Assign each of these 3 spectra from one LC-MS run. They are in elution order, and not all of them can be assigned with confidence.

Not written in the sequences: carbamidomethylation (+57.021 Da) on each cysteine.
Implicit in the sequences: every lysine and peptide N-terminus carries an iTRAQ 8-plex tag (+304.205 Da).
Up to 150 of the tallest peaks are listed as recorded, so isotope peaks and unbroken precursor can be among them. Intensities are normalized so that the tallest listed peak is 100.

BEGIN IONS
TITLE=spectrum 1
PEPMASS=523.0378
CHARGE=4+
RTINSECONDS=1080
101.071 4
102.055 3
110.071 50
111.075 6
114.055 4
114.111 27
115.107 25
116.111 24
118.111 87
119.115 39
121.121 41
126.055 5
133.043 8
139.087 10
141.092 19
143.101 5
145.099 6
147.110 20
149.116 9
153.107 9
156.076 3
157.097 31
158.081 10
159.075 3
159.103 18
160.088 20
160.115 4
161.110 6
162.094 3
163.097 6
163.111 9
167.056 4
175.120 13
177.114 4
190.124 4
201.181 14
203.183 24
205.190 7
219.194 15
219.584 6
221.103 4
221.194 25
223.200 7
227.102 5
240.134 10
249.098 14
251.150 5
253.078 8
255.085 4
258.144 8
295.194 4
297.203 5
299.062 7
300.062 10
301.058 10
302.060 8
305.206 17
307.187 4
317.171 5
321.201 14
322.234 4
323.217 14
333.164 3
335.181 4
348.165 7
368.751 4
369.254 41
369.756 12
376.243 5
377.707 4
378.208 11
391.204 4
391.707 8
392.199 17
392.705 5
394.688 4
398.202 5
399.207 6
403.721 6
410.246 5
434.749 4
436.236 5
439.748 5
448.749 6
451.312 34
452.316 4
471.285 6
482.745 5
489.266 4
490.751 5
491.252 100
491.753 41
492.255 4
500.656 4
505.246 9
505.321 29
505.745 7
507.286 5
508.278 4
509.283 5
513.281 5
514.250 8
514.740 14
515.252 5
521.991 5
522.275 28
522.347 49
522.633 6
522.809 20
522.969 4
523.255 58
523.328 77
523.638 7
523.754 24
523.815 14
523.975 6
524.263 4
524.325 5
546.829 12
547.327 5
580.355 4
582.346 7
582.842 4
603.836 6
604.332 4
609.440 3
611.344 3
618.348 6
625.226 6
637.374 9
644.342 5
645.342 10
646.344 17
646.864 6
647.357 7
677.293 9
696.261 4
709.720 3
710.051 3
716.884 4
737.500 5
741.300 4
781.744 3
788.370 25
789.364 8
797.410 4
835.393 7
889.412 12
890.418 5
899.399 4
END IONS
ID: KPGSNAECGEK
Est. probability: 0.80
Peak labels:
immonium E	102.055
reporter	114.111
reporter	115.107
reporter	116.111
reporter	118.111
reporter	119.115
reporter	121.121
immonium C(cam)	133.043
whole tag	305.206
b_1^2+	369.254
b_1^2+ M+1	369.756
y_4^2+	399.207
y_1	451.312
y_1 M+1	452.316
b_5^2+	546.829
b_5^2+ M+1	547.327
y_2	580.355
b_6^2+	582.346
y_3	637.374
b_7^2+	646.864
b_1	737.500
y_4	797.410

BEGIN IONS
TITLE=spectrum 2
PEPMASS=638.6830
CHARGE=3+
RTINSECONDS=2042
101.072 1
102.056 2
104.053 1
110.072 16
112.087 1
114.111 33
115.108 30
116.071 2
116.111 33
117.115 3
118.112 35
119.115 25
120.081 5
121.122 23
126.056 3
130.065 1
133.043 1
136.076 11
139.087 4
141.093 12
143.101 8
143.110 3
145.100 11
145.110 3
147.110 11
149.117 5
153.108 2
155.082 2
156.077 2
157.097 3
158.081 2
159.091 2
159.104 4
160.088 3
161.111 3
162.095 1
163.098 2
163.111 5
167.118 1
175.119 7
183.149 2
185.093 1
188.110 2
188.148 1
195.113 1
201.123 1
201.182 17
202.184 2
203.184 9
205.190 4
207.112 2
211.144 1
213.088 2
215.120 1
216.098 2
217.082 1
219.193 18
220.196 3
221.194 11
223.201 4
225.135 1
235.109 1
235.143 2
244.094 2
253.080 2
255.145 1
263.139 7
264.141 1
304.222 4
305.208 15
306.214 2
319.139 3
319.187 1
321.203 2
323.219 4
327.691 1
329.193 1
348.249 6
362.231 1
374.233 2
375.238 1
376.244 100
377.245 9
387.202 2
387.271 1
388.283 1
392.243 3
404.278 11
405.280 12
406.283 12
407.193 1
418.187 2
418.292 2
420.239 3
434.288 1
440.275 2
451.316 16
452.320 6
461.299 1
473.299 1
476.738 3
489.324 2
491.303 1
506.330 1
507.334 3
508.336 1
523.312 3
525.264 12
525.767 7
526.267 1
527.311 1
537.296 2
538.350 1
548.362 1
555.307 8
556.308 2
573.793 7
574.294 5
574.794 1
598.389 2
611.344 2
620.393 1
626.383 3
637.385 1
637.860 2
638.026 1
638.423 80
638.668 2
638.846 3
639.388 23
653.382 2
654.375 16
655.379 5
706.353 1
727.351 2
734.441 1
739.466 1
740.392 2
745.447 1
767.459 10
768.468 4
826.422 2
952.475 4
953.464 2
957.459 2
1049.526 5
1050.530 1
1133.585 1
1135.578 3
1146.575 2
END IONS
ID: SYVLPPPDECK via the M+1 peak
Est. probability: 0.99
Calculated monoisotopic mass: 1912.0226 Da; Explained intensity: 36%; Bond coverage: 9 of 10; From protein: Alpha2 macroglobulin isoform 2 (C7M84_007740, A0A423UAM4); Species: Penaeus vannamei
Peak labels:
immonium E	102.056
reporter	114.111
reporter	115.108
reporter	116.111
reporter	117.115
reporter	118.112
reporter	119.115
reporter	121.122
immonium C(cam)	133.043
immonium Y	136.076
b_1	392.243
int. PPPD	407.193
y_1-NH3	434.288
y_1	451.316
y_1 M+1	452.320
y_5^2+	476.738
y_6^2+	525.264
y_6^2+ M+1	525.767
y_6^2+ M+2	526.267
a_2	527.311
b_2-H2O	537.296
b_2	555.307
b_2 M+1	556.308
y_7^2+	573.793
y_7^2+ M+1	574.294
y_7^2+ M+2	574.794
y_2	611.344
a_3	626.383
b_3	654.375
b_3 M+1	655.379
a_4	739.466
y_3	740.392
b_4	767.459
b_4 M+1	768.468
y_5	952.475
y_6	1049.526
y_6 M+1	1050.530
y_7	1146.575

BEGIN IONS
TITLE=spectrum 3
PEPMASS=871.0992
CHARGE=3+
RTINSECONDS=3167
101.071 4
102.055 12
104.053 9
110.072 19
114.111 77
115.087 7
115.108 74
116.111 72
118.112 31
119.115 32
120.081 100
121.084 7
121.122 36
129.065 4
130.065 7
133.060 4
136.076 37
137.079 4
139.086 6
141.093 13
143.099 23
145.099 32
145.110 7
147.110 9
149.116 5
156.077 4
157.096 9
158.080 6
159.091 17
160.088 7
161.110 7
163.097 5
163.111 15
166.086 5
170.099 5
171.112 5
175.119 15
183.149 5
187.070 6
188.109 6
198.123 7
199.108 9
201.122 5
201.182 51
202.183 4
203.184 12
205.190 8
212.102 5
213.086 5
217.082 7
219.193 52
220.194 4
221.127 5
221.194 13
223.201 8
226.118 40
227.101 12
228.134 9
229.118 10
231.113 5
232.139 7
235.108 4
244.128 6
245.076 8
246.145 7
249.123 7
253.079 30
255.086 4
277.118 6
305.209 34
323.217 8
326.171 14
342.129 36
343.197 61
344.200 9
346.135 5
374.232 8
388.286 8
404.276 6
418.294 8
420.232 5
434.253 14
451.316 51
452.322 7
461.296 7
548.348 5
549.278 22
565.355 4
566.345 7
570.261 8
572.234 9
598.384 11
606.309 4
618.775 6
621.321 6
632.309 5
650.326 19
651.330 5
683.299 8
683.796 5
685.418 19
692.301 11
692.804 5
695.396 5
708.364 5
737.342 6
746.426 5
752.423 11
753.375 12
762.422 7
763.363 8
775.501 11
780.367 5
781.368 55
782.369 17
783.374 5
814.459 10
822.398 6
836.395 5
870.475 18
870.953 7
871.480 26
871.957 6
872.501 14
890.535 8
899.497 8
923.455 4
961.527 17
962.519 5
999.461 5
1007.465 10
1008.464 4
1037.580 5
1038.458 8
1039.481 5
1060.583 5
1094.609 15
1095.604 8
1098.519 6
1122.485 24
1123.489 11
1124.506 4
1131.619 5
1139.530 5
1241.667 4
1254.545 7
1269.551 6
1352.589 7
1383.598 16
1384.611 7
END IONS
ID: EDTMPEDFTFGFDKPQV
Est. probability: 0.99
Calculated monoisotopic mass: 2610.2773 Da; Explained intensity: 41%; Bond coverage: 14 of 16; From protein: Uncharacterized protein (C7M84_010065, A0A3R7Q8Y7); Species: Penaeus vannamei
Peak labels:
immonium Q	101.071
immonium E	102.055
immonium M	104.053
reporter	114.111
reporter	115.108
reporter	116.111
reporter	118.112
reporter	119.115
reporter	121.122
y_2-H2O	228.134
y_2-NH3	229.118
y_2	246.145
whole tag	305.209
y_3-NH3	326.171
int. PED	342.129
y_3	343.197
y_3 M+1	344.200
b_1	434.253
b_2	549.278
b_3-H2O	632.309
b_3	650.326
b_3 M+1	651.330
int. FDK	695.396
int. GFDK	752.423
a_4	753.375
b_4-H2O	763.363
y_4	775.501
b_4	781.368
b_4 M+1	782.369
b_4 M+2	783.374
y_5	890.535
b_6	1007.465
b_6 M+1	1008.464
y_6	1037.580
y_7	1094.609
y_7 M+1	1095.604
b_7	1122.485
b_7 M+1	1123.489
y_8	1241.667
b_8	1269.551
b_9-H2O	1352.589

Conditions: The origin of the sample is Penaeus vannamei. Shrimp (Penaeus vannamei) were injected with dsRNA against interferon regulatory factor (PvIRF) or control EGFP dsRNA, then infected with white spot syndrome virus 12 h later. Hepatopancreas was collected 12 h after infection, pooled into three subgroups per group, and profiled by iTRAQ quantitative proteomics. Sample conditions: material: hepatopancreas; treatment: white spot syndrome virus infection; time: 12 h post infection. The sample was digested using trypsin. Spectra were acquired on Q Exactive HF.